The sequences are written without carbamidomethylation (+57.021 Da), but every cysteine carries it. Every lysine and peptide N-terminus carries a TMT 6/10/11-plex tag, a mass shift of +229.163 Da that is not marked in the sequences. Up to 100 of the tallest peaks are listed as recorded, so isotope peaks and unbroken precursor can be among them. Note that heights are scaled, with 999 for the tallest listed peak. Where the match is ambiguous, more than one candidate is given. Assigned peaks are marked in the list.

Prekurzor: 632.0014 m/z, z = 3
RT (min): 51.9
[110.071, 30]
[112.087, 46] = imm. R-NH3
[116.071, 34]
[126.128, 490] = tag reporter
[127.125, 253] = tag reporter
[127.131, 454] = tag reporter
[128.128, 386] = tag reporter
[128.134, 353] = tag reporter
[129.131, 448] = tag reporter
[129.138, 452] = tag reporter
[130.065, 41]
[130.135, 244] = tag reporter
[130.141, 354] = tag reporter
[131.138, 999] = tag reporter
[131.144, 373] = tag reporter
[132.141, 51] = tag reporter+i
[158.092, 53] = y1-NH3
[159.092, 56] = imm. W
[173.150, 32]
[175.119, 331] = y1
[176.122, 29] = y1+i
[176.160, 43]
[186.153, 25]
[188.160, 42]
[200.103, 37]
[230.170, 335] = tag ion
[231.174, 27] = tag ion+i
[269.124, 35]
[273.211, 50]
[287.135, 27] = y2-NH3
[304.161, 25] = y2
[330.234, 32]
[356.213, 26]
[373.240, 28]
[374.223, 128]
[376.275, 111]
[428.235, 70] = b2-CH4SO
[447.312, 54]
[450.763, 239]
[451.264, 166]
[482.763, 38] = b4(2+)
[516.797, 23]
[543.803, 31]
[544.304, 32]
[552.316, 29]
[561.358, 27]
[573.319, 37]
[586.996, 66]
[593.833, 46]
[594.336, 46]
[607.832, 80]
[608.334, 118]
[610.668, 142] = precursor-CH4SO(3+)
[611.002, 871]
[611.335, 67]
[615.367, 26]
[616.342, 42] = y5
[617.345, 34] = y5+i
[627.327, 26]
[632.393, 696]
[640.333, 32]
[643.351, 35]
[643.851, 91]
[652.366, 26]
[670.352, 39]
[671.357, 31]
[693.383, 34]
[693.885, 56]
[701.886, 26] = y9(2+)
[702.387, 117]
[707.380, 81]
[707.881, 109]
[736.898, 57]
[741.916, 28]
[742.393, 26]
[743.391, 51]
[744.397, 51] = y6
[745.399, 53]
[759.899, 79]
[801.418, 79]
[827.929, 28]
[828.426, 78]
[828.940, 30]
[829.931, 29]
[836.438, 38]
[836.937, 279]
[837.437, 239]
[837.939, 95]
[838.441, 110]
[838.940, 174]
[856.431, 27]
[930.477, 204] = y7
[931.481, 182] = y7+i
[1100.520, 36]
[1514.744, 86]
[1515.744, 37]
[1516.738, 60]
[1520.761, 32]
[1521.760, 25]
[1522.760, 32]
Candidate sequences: {"M[Oxidation]DKDWQAQIER": "99%"}
Modified residues: oxidation on M1 | Calculated mass: 1892.9820 Da | Error: +0.2 ppm | Bonds covered: 6 of 10 | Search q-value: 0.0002 | Taxon: Drosophila melanogaster | Residues the ladder does not order: M1-D2, K3-D4, A7-I9

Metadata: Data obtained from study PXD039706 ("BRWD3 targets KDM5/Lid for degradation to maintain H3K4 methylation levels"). Species sampled: Drosophila melanogaster. Sample conditions: material: embryos; time: 18-24 h after egg laying; extract: anti-HA immunoprecipitation; mixed conditions: BRWD3-HA IP and Oregon-R control IP, 3 replicates each. Proteolytic enzyme: trypsin. Instrument: Orbitrap Fusion (fragmentation by HCD).